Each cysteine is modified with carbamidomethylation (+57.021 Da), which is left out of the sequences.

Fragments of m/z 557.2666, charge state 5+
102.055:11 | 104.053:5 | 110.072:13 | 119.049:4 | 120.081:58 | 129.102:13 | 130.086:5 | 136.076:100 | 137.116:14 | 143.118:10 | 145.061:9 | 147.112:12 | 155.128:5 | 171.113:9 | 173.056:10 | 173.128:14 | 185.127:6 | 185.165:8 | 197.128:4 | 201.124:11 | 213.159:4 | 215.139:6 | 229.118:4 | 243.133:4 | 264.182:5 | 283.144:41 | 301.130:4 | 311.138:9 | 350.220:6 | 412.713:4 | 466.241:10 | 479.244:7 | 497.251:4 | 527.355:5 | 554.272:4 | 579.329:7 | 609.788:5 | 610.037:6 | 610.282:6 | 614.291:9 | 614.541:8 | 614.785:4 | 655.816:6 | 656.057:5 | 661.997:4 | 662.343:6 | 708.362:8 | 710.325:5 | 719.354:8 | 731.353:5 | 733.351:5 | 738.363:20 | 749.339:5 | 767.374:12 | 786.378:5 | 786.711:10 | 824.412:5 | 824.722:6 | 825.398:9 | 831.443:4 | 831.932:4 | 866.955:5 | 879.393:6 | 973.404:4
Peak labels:
* 136.076 = imm(Y)
* 120.081 = imm(F)
* 283.144 = a2
* 738.363 = y20+++
* 129.102 = y1-H2O
* 110.072 = imm(H)
* 147.112 = y1
* 767.374 = y21+++
* 102.055 = imm(E)
* 201.124 = internal-VE-CO
* 173.056 = internal-DG
* 143.118 = internal-AV-CO
* 786.711 = y22+++ iso1
* 171.113 = internal-AV
* 145.061 = internal-GS
* 311.138 = b2
* 719.354 = y19+++
* 185.127 = internal-LA
* 824.722 = y23+++
* 879.393 = b24+++
* 130.086 = y1-NH3
* 786.378 = y22+++
* 866.955 = y15++
* 264.182 = y5++
* 527.355 = y5
* 229.118 = internal-VE
* 831.443 = y14++
* 301.130 = internal-HY
Rank 1: YFDGSGGN(+0.98)NHAVEHYRETGYPLAVK
Probability correct: 0.35
Competing matches: YFDGSGGNN(+0.98)HAVEHYRETGYPLAVK, probability 0.35; YFDGSGGNNHAVEHYRETGYPLAVK as its M+1 isotope, probability 0.20
Protein: Ubiquitin carboxyl-terminal hydrolase 5 (USP5, P45974)
Residues: 223-247
Organism: Homo sapiens

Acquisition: The sample was taken from Homo sapiens. Sample conditions: material: prostate tissue (FFPE radical prostatectomy); extract: whole cell protein extract, SAX fractionated; method: Super-SILAC spike-in reference, Q Exactive. Proteolysis was carried out with trypsin. The data were collected using HCD fragmentation.